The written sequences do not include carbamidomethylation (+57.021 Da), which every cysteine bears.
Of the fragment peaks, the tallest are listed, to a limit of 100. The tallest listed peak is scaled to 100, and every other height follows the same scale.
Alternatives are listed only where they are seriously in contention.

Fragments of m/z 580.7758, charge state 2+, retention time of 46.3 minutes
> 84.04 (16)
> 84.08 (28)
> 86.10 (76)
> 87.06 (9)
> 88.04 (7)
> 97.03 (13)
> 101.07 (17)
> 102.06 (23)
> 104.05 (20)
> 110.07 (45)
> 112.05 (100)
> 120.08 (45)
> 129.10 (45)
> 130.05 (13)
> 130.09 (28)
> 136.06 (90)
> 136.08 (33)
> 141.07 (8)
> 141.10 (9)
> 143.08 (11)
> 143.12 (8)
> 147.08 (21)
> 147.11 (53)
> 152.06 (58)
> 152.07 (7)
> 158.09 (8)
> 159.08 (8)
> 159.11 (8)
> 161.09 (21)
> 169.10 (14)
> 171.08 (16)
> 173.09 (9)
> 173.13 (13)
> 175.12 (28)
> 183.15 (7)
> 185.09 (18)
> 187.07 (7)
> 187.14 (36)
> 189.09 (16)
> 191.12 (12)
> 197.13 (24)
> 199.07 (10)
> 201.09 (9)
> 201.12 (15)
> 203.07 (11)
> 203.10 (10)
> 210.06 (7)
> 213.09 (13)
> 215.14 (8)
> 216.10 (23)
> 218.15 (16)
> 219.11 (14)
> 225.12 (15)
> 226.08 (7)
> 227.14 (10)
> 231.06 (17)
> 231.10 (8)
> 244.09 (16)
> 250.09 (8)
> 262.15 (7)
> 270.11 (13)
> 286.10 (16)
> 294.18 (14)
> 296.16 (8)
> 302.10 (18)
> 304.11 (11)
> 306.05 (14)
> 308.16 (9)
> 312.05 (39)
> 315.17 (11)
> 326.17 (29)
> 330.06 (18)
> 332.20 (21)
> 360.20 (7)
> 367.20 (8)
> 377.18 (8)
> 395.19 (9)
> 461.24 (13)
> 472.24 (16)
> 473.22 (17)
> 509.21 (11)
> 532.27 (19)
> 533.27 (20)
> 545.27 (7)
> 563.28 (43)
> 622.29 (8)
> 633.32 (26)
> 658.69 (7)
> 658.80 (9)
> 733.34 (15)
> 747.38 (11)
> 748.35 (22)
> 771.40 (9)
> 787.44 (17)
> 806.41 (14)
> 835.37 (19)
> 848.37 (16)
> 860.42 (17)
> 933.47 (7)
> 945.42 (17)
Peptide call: [-17.0265]-QLTSDTAENAK
Estimated confidence: 99%
Elemental formula: C47H77N13O21
Share of listed intensity explained: 31%
Cleavages seen: 9 of 10
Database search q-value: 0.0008
Protein: Plant Late Embryo Abundant (LEA) related (lea-1, H2FLL1)
Location: 258-268
Precursor neutral mass: 1159.537 Da
Assignments:
  84.04 a1
  84.08 immonium K-NH3
  86.10 immonium L/I
  87.06 immonium N
  88.04 immonium D
  101.07 immonium Q
  102.06 immonium E
  129.10 y1-H2O
  130.09 y1-NH3
  147.11 y1
  197.13 a2
  201.12 y2-NH3
  218.15 y2
  225.12 b2
  286.10 int(TSD-H2O)
  304.11 int(TSD)
  308.16 b3-H2O
  315.17 y3-NH3
  326.17 b3
  332.20 y3
  395.19 b4-H2O
  461.24 y4
  532.27 y5
  633.32 y6
  748.35 y7
  835.37 y8

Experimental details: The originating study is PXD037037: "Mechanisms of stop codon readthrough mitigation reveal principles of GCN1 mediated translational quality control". The study's record names Caenorhabditis elegans and Homo sapiens. The peptides come from proteins digested with trypsin. Instrument: Q Exactive HF, HCD.